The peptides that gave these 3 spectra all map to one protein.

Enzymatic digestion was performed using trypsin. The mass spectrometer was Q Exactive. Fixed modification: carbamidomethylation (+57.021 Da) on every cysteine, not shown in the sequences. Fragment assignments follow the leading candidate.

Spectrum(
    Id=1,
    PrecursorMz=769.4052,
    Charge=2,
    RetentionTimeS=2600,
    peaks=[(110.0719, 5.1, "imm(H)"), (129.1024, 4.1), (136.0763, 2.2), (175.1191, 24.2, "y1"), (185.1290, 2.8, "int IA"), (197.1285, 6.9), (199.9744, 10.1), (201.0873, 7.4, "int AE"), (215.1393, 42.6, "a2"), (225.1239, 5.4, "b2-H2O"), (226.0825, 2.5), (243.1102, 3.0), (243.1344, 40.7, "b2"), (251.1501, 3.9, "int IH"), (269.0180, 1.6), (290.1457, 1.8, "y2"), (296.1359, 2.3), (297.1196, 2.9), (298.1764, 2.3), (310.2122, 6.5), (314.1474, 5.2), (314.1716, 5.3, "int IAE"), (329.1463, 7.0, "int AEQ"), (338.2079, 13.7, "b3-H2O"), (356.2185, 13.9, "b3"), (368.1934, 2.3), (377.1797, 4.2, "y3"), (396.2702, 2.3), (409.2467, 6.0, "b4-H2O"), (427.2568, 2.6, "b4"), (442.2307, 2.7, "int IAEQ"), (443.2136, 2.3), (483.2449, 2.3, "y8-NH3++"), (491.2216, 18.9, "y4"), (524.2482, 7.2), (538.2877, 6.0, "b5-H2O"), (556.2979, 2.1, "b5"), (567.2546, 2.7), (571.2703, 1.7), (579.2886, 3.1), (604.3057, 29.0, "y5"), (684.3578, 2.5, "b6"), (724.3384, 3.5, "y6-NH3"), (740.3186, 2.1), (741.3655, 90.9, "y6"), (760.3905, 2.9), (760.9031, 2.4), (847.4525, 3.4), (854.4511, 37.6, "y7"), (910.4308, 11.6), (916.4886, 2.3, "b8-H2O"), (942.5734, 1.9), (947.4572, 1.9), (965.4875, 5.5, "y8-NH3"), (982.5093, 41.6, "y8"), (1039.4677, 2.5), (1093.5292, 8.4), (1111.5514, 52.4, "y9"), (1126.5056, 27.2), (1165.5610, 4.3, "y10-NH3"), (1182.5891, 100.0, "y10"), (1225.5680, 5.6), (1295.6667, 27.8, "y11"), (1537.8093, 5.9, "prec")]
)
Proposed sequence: ELIAEQIHLNSDR
Chance of being right: 99%
Further peaks fit a co-eluting peptide: QNAVSEGLTDYADR (2+), giving b2 243.1102, b3 314.1474, y4 524.2482, y6 740.3186, y8 910.4308, y9 1039.4677, y10 1126.5056, y11 1225.5680

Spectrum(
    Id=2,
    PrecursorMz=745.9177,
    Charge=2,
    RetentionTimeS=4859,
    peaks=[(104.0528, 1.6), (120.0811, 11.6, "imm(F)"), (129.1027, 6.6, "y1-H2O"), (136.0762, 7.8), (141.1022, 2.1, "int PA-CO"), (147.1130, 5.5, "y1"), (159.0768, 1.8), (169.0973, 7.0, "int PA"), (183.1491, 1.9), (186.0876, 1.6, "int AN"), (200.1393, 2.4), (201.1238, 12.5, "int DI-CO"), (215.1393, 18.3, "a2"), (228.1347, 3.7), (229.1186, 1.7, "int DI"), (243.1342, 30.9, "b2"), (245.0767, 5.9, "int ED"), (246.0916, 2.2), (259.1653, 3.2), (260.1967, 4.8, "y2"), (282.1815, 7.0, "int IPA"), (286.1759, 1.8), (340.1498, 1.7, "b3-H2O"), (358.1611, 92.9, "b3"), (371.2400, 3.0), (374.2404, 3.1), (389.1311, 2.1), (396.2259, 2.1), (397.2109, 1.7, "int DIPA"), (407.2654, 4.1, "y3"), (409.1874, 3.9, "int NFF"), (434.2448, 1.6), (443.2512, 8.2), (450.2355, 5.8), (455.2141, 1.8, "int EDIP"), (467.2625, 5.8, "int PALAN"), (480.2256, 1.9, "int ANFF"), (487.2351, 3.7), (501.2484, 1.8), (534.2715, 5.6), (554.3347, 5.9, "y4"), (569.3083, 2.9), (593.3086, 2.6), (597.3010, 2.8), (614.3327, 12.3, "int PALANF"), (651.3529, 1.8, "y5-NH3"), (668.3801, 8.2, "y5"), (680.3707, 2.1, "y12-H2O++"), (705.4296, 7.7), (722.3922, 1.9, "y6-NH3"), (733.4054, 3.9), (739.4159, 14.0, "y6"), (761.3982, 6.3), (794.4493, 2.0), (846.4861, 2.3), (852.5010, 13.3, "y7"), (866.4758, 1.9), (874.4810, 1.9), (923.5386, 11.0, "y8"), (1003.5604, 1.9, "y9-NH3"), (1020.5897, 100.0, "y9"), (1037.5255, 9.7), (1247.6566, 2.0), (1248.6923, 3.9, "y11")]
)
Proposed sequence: IEDIPALANFFLK
Chance of being right: 99%

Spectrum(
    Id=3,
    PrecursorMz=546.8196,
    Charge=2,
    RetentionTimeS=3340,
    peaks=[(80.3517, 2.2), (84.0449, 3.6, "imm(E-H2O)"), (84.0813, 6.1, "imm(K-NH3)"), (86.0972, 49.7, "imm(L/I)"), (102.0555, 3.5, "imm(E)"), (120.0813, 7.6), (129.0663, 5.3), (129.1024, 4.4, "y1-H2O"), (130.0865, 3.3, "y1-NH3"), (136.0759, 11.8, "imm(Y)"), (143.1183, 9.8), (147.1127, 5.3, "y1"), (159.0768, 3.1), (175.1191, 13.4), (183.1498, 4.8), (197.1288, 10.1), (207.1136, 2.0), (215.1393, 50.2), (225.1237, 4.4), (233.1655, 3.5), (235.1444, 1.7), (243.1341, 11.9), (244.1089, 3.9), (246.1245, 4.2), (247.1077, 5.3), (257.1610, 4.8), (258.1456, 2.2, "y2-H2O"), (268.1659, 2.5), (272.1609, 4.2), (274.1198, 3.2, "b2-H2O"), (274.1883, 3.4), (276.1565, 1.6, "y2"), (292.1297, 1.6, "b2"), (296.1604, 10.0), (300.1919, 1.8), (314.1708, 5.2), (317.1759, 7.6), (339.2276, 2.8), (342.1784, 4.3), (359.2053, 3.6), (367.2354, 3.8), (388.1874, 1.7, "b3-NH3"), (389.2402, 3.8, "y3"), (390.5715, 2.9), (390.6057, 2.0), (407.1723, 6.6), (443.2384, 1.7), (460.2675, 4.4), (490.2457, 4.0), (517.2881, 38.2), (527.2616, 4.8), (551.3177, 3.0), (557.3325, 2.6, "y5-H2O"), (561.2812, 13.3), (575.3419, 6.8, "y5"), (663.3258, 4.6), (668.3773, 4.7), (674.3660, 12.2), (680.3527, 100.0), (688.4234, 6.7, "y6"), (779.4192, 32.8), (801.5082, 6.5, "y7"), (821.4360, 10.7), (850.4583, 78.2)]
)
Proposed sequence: QYILSVLEK
Chance of being right: 99%
Further peaks fit a co-eluting peptide: TGLFIAMPSR (2+), giving b2 159.0768, y1 175.1191, b3 272.1609, y3 359.2053, y4 490.2457, y5 561.2812, y6 674.3660, y7 821.4360

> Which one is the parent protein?
GAF domain-containing protein (FUT82_07225, A0A0B7GTQ0, Treponema phagedenis).

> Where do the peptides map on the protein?
ELIAEQIHLNSDR (230-242), IEDIPALANFFLK (370-382), QYILSVLEK (463-471).

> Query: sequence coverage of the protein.
They cover 35 of 502 residues (7%).